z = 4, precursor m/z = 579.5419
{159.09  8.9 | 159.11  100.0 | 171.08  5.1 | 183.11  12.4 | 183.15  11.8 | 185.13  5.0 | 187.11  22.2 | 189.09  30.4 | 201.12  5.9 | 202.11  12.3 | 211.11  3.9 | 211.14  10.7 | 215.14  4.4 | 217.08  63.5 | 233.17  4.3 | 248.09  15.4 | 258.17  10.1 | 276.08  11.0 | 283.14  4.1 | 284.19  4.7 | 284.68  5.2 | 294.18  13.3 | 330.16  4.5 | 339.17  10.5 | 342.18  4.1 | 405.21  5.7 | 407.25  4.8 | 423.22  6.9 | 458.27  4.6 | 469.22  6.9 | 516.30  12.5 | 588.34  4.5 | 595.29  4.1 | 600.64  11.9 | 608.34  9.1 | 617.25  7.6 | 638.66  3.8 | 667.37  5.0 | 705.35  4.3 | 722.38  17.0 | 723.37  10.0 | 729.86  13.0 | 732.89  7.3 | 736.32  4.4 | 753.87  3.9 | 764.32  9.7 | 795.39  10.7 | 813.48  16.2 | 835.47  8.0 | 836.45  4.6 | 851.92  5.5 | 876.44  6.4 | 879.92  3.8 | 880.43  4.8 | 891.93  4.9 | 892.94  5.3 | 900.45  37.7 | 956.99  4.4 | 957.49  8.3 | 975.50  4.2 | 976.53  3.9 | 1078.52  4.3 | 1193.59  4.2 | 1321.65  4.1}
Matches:
#1 SVSELPIMHQD(+57.02)WLNGKEFK (prob. 0.70)
Measured neutral mass: 2314.138 Da
Fragment ions: immonium W at 159.09 | a2 at 159.11 | int. LP-28 at 183.15 | b2 at 187.11 | int. SE-28 at 189.09 | int. LP at 211.14 | int. SE at 217.08 | y2 at 294.18 | int. SEL at 330.16 | int. PIM at 342.18 | y3-18 at 405.21 | y3 at 423.22 | y14(3+) at 600.64 | y5 at 608.34 | y6-17 at 705.35 | y6 at 722.38 | y11(2+) at 729.86 | y12(2+) at 795.39 | y7 at 835.47 | y13(2+) at 851.92 | y14-17(2+) at 891.93 | y14(2+) at 900.45 | y15(2+) at 956.99 | y15(2+) iso1 at 957.49 | y9 at 1193.59 | y10 at 1321.65

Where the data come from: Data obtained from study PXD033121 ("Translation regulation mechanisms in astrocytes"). Organism: Mus musculus. For digestion, trypsin was used. MS/MS on Q Exactive HF, fragmentation by HCD.